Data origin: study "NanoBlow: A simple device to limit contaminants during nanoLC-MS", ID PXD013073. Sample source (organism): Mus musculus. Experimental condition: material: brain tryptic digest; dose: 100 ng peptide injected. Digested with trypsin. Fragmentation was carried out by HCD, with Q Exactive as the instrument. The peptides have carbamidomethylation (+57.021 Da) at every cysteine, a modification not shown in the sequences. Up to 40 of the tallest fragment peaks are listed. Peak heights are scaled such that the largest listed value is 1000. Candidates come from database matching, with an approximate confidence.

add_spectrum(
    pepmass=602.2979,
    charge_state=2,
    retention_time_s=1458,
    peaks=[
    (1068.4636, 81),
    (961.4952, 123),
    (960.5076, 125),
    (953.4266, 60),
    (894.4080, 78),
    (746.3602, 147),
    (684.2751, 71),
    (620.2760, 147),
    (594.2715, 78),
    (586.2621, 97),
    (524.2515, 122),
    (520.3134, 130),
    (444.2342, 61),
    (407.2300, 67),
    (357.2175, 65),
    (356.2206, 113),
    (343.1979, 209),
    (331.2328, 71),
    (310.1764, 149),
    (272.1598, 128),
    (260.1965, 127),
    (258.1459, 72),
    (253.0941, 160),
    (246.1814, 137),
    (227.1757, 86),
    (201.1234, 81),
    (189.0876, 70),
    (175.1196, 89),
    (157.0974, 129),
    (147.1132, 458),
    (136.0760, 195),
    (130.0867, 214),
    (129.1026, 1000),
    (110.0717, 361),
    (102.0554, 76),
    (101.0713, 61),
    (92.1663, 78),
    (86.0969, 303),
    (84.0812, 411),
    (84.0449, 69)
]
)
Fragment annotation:
y1+ 147.1132
y2+ 310.1764
y4+ 520.3134
y8++ 524.2515
b2+ 157.0974
b3+ 258.1459
b6+ 684.2751
b8+ 894.4080
y1-NH3+ 130.0867
a2+ 129.1026
int VT 201.1234
imm E-H2O 84.0449
imm K-NH3 84.0812
imm L/I 86.0969
imm E 102.0554
imm H 110.0717
imm Y 136.0760
Peptide call: GVTCHEPLYK
P(correct): 0.99
Mods: only the fixed ones
Formula: C53H82N14O16S
Theoretical neutral mass: 1202.5754 Da
Precursor mass error: +4.9 ppm
Intensity explained: 62%
Cleavages seen: 5 of 9
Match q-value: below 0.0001
From protein: Contactin-associated protein 1 (Cntnap1, O54991)
Position in protein: 574-583
Residues the ladder does not order: G1-V2, C4-E6, P7-L8